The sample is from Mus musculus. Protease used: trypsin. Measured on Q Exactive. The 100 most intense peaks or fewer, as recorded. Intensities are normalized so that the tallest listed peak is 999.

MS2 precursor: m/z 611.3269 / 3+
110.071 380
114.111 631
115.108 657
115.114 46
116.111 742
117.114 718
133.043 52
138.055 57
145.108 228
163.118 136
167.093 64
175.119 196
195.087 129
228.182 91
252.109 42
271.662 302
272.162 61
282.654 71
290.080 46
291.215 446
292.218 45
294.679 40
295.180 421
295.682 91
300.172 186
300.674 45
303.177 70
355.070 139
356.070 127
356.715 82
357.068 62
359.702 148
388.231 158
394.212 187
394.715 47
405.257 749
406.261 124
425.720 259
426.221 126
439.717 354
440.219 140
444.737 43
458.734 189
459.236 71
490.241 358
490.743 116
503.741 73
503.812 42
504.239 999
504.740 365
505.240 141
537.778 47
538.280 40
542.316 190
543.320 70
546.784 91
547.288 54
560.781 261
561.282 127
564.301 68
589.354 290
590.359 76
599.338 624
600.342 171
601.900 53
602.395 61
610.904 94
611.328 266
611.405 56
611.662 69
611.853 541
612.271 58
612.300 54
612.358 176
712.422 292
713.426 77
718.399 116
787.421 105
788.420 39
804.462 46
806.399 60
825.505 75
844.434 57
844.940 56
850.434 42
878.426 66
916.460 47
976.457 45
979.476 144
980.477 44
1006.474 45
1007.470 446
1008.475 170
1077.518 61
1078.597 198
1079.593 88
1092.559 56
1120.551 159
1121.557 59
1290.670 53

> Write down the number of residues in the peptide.
12 residues in total.

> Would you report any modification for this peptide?
Yes. Modification entry: an iTRAQ 4-plex tag on the N-terminus, an iTRAQ 4-plex tag on K1, carbamidomethylation on C5 and an iTRAQ 4-plex tag on K12.

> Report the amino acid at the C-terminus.
K (lysine).

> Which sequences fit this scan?
(itraq4)-K(itraq4)GDEC(cam)ELLGHNK(itraq4) (confident)

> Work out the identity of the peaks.
ion	m/z
H immonium	110.071
reporter ion	114.111
reporter ion	115.108
reporter ion	115.114
reporter ion	116.111
reporter ion	117.114
C(cam) immonium	133.043
whole tag	145.108
int(GH-28)	167.093
int(GH)	195.087
int(HN)	252.109
y3^2+	271.662
y3^2+ M+1	272.162
int(EC(cam))	290.080
y1	291.215
y1 M+1	292.218
b3^2+	295.180
b3^2+ M+1	295.682
y4^2+	300.172
y4^2+ M+1	300.674
y5^2+	356.715
b4^2+	359.702
y2-17	388.231
y2	405.257
y2 M+1	406.261
b5^2+	439.717
b5^2+ M+1	440.219
b6^2+	504.239
b6^2+ M+1	504.740
b6^2+ M+2	505.240
y3	542.316
y3 M+1	543.320
b7^2+	560.781
b7^2+ M+1	561.282
b3	589.354
b3 M+1	590.359
y4	599.338
y4 M+1	600.342
prec^3+	611.328
prec^3+ M+1	611.662
y5	712.422
y5 M+1	713.426
b4	718.399
y6	825.505
a5	850.434
b5	878.426
a6	979.476
a6 M+1	980.477
b6	1007.470
b6 M+1	1008.475
a7	1092.559
b7	1120.551
b7 M+1	1121.557
b9	1290.670

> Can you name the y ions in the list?
y1, y2, y3, y4, y5 and y6.

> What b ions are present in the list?
b3, b4, b5, b6, b7 and b9.